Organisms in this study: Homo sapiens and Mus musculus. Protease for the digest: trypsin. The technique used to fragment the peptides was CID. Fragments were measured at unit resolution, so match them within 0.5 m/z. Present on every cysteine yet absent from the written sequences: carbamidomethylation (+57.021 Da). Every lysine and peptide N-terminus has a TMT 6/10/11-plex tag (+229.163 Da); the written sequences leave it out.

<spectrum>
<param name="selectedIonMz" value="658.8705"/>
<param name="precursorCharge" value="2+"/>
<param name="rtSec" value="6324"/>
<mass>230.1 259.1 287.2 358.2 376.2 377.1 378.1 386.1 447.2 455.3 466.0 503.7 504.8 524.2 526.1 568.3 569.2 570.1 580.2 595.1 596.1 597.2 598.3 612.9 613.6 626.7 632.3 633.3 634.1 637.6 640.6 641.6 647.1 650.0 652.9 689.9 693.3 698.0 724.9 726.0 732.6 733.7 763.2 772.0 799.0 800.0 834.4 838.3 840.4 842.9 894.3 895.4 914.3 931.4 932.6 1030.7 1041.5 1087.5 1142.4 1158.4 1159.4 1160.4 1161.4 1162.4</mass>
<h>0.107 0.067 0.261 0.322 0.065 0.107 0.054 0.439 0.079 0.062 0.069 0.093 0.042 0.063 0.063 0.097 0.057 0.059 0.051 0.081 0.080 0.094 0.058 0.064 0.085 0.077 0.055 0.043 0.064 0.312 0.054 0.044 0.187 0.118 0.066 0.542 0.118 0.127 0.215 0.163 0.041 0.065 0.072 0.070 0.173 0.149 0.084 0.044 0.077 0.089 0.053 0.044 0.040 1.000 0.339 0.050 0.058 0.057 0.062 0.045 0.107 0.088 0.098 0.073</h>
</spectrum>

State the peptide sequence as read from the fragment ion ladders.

Precursor m/z 658.8705, charge 2+, neutral mass 1315.726 Da.

b series | from N-terminus | start H+ (1.007):
b1 287.2: +286.2 = G with the terminal +229.16
b2 386.1: +98.9 = V
b4 580.2: +194.1 = a gap consistent with G + H, or P + P
b5 693.3: +113.1 = L/I
b6 840.4: +147.1 = F
b? 1142.4: +302.0 = a gap, left open
Gap from the last b ion to MH+ - H2O: 156.3 = R

So far the sequence reads GV<194.1>LF<302.0>R, with masses in place of the unread parts. Each L may be isoleucine.

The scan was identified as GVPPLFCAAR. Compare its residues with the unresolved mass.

194.1 Da is PP, whose residues add up to 194.106.
302.0 Da is C(+57.02)AA, whose residues add up to 302.105.
The whole peptide comes to 1315.727 Da, against 1315.726 measured.

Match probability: 98%
Annotation: 834.4 y(7)+, 931.4 y(8)+, 287.2 b(1)+, 386.1 b(2)+, 580.2 b(4)+, 693.3 b(5)+, 840.4 b(6)+, 1142.4 b(9)+, 914.3 y(8)-NH3+, 259.1 a(1)+, 358.2 a(2)+, 455.3 a(3)+, 650.0 precursor-H2O++, 932.6 y(8)+ iso1